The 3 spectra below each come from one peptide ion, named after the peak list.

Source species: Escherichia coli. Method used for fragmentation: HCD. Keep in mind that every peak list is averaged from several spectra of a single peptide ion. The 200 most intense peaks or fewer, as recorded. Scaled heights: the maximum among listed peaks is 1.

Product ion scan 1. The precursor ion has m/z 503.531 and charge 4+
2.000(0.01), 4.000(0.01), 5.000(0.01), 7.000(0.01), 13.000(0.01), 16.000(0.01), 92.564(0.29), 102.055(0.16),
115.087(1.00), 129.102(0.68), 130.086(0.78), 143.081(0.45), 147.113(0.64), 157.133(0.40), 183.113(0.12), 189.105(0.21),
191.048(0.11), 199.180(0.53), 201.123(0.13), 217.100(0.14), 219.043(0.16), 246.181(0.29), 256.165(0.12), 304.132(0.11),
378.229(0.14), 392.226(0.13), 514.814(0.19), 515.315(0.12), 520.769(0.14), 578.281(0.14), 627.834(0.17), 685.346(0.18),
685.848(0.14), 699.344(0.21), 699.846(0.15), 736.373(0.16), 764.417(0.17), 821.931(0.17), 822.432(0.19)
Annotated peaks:
y1 +K 147.113
y2 +V 246.181
y8++ 514.814
y13++ 764.417
y14++ +D 821.931
b2 +AA 143.081
b3 +L 256.165
y1-H2O 129.102
y1-NH3 130.086
a2 115.087
CL-CO internal 189.105
DC-CO internal 191.048
CL internal 217.100
DC internal 219.043
imm E 102.055
y8++ 13C 515.315
y14++ 13C 822.432
Putative IDs:
  AALIDCLAPDRRVEIEVK - high
Mods: none
Calculated mass: 2010.0932 Da
Source protein: Outer membrane protein A (ompA, P0A910)

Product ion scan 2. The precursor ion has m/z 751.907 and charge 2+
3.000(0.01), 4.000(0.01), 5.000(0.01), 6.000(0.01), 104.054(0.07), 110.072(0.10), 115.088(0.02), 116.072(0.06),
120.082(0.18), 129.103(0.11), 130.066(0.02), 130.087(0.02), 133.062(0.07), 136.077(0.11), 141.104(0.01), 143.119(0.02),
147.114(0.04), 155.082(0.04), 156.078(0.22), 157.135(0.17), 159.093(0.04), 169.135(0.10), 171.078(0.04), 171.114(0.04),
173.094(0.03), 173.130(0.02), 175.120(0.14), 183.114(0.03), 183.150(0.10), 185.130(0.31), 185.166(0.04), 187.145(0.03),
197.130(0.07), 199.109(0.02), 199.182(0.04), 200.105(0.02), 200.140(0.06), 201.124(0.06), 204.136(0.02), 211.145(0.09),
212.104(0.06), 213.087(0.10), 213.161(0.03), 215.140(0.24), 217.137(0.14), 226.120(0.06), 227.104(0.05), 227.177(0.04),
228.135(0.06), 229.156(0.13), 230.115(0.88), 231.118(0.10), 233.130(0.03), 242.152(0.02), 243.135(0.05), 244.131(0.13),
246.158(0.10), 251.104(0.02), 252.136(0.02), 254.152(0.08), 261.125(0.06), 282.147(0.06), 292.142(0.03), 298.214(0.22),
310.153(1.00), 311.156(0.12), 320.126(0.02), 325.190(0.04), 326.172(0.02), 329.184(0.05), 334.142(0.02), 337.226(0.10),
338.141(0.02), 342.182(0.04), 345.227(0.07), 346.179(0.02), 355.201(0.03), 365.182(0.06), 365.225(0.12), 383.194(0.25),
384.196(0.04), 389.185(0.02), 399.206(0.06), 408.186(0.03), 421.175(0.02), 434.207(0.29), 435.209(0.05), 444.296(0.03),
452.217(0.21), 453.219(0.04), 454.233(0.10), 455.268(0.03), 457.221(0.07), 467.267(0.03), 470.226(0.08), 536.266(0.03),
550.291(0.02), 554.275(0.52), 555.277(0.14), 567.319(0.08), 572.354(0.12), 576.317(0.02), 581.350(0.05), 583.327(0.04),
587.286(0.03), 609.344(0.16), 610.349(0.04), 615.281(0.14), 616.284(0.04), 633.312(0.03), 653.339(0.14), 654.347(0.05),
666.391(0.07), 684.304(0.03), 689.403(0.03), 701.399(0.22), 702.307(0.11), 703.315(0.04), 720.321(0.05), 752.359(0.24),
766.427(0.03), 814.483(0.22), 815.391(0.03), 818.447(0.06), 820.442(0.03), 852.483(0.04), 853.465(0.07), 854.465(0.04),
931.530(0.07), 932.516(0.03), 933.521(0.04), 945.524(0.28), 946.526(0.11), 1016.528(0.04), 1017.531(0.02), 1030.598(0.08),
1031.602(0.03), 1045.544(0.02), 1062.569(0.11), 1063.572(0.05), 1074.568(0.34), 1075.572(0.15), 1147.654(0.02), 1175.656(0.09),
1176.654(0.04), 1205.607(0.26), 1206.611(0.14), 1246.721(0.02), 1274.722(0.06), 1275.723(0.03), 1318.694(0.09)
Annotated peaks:
y1 +R 175.120
y2 +A 246.158
y3 +V 345.227
y4 +V 444.296
y5 +Q 572.354
y6 +E 701.399
y7 +L 814.483
y8 +M 945.524
y9 +E 1074.568
y10 +M 1205.607
y11 +L 1318.694
b2 +AL 185.130
b3 +L 298.214
a2 157.135
imm M 104.054
y8 13C 946.526
y9 13C 1075.572
y10 13C 1206.611
Putative IDs:
  ALLMEMLEQVVAR - very high
Mods: none
Calculated mass: 1501.7997 Da
Source protein: Probable cyclic di-GMP phosphodiesterase PdeK (pdeK, P37649)

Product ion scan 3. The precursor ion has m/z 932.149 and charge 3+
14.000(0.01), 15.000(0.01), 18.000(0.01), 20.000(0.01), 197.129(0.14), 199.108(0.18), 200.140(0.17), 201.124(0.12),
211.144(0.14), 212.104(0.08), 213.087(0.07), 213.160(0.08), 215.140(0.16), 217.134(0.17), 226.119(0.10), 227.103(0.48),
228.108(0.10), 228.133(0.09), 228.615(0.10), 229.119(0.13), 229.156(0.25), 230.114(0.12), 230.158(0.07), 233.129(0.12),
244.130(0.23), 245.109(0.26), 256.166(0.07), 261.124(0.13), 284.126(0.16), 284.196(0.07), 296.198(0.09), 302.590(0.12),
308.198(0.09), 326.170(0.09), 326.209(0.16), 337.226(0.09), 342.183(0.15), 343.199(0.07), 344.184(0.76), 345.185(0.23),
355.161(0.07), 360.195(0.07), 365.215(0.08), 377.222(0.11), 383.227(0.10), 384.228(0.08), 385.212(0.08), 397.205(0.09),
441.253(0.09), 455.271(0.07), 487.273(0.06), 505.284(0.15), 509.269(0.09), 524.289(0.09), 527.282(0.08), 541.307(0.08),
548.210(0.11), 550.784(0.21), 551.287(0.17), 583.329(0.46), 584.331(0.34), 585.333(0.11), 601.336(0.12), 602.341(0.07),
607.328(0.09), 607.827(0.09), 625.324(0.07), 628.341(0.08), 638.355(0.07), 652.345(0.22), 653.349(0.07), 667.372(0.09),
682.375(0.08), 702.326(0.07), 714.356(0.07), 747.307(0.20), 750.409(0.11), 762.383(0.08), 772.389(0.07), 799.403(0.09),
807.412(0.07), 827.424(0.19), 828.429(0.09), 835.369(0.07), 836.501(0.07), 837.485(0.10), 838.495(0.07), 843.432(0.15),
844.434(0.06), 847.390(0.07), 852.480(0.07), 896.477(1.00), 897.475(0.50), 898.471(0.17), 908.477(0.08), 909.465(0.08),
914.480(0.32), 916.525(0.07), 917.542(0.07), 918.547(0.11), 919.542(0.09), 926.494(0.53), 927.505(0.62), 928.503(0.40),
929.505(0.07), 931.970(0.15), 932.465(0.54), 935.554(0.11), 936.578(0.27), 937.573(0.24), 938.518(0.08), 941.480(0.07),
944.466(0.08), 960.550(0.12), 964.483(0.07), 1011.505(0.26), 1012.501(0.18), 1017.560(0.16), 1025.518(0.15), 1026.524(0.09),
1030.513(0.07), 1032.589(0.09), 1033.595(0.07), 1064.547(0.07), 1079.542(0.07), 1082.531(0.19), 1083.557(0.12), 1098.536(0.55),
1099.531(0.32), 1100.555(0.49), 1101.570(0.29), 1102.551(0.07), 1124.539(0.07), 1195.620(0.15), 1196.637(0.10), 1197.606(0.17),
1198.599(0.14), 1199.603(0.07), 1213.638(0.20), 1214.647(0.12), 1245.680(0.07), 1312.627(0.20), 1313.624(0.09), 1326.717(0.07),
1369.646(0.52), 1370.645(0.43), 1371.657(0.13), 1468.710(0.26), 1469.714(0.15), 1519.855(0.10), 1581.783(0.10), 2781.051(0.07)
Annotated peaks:
y3 +MVK 377.222
y5 +GA 505.284
y6 +F 652.345
y7 +F 799.403
y8 +P 896.477
y9 +D 1011.505
y10 +S 1098.536
y11 +V 1197.606
y12 +D 1312.627
y13 +G 1369.646
y14 +V 1468.710
y15 +I 1581.783
y26+++ 908.477
b3 +ALA 256.166
b7 714.356
b8 +E 843.432
b9 +T 944.466
b11 +VG 1100.555
b12 +L 1213.638
b13 +I 1326.717
y2-NH3 229.156
y3-NH3 360.195
b10-H2O 1025.518
b11-H2O 1082.531
b11-NH3 1083.557
b12-H2O 1195.620
precursor-NH3+++ 926.494
GLI internal 284.196
IVGD internal 385.212
y2-NH3 13C 230.158
y6 13C 653.349
b8 13C 844.434
y8 13C 897.475
y8 13C2 898.471
y9 13C 1012.501
b10-H2O 13C 1026.524
y10 13C 1099.531
b11 13C 1101.570
b12-H2O 13C 1196.637
y11 13C 1198.599
y11 13C2 1199.603
b12 13C 1214.647
y12 13C 1313.624
y13 13C 1370.645
y13 13C2 1371.657
y14 13C 1469.714
Putative IDs:
  ALAQQTTETVGLIVGDVSDPFFGAMVK - very high
Mods: none
Calculated mass: 2793.4259 Da